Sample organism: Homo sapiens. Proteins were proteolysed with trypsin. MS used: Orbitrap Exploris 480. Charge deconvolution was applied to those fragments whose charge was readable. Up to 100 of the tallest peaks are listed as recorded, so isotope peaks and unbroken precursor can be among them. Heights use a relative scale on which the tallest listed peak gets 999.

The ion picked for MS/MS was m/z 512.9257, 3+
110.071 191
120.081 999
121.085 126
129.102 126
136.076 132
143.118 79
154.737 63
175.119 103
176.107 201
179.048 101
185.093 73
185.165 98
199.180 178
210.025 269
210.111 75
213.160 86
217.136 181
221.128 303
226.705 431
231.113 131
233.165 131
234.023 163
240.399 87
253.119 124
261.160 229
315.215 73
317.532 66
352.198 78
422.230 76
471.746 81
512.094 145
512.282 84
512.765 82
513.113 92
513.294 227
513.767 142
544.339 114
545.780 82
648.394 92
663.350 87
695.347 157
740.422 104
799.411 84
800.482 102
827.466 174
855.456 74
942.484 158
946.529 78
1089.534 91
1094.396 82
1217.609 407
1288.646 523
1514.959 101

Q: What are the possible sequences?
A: FTAGAFSDHMALLR
P(correct): 0.99

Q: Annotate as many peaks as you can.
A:
immonium H	110.071
immonium F	120.081
immonium F 13C	121.085
y_1	175.119
a_2	221.128
b_2-H2O	231.113
y_8^2+	471.746
y_13^2+	695.347
y_6	740.422
y_7	855.456
y_8	942.484
y_11	1217.609
y_12	1288.646

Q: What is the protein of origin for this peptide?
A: 3'-5' RNA helicase YTHDC2 (YTHDC2, Q9H6S0), residues 889 to 902.

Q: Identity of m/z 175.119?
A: m/z 175.119 is y_1: the last residue (R), charge 1+.

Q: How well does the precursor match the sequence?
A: The m/z calculates to 512.9258, so the error is -0.1 ppm.